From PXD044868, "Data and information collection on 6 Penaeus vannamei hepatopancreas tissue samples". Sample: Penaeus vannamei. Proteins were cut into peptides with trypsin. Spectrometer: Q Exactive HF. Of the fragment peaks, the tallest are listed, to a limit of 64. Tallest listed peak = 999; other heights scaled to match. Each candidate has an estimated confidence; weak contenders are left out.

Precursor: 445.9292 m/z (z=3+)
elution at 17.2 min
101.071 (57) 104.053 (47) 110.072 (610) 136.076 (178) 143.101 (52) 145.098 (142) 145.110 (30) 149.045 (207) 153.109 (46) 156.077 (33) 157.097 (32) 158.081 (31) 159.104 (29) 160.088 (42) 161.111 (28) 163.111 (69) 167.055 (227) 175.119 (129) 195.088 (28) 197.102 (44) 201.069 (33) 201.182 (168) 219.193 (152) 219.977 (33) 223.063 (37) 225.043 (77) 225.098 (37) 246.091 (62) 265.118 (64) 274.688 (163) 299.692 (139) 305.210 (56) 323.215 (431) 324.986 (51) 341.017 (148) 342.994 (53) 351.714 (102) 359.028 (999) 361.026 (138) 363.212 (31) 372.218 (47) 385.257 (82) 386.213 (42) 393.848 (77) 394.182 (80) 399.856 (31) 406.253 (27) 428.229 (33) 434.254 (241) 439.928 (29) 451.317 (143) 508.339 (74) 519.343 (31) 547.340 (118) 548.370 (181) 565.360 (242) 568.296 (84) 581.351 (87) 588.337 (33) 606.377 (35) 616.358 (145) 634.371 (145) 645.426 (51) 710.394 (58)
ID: (+304.21)-ELSHGGK(+304.21) (confident, 99%)
Modifications: an iTRAQ 8-plex tag on the N-terminus and an iTRAQ 8-plex tag on K7 | Calculated mass: 1334.7768 Da
Identified fragments: 110.072 H immonium | 565.360 y3 | 434.254 b1 | 616.358 b3-H2O | 634.371 b3 | 451.317 y1 | 547.340 b2 | 351.714 y4++ | 508.339 y2 | 305.210 cleaved tag | 606.377 a3 | 519.343 a2 | 439.928 p-H2O+++